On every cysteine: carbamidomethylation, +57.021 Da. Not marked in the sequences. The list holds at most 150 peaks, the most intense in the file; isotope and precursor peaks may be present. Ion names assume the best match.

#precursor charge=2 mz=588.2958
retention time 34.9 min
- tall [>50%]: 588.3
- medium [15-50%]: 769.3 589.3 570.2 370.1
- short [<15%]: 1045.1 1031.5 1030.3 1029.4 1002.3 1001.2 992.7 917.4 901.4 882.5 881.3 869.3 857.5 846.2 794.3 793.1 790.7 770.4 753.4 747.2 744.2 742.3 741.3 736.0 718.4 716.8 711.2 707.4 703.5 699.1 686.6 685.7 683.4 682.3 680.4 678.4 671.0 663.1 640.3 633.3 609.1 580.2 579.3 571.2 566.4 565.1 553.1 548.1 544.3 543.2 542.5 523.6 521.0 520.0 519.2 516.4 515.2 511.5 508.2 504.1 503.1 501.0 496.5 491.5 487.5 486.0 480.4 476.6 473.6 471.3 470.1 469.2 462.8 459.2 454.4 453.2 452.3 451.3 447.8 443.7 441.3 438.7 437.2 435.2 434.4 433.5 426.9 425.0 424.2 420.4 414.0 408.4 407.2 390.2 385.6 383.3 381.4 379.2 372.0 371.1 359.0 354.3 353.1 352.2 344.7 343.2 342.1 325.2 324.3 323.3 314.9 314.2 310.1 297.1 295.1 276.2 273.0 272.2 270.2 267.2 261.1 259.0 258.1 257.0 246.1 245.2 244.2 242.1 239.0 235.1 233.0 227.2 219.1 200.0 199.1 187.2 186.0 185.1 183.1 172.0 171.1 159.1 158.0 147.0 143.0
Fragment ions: 147.0 is y(1) | 310.1 is y(2) | 407.2 is y(3) | 633.3 is y(5) | 543.2 is b(4) | 640.3 is b(5) | 769.3 is b(6) | 1029.4 is b(8) | 390.2 is y(3)-NH3 | 579.3 is precursor-H2O(2+) | 159.1 is imm W | 408.4 is y(3) M+1 | 544.3 is b(4) M+1 | 770.4 is b(6) M+1
Peptide: AWREPEPYK, very strong, 98%
Formula: C55H78N14O15
Error: -0.1 ppm
Intensity explained: 11%
Bonds covered: 5 of 8
Protein's organism: Filifactor alocis

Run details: Biological source: Filifactor alocis. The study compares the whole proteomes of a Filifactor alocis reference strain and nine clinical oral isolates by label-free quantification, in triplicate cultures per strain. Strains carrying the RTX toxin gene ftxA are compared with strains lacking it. Sample conditions: material: cells; medium: fastidious anaerobe agar; time: 3 days; extract: tryptic digest (PreOmics iST). Digestion was done with trypsin. The instrument in this experiment was Orbitrap Fusion; ions were fragmented by HCD. MS2 resolution: low (0.5 m/z tolerance).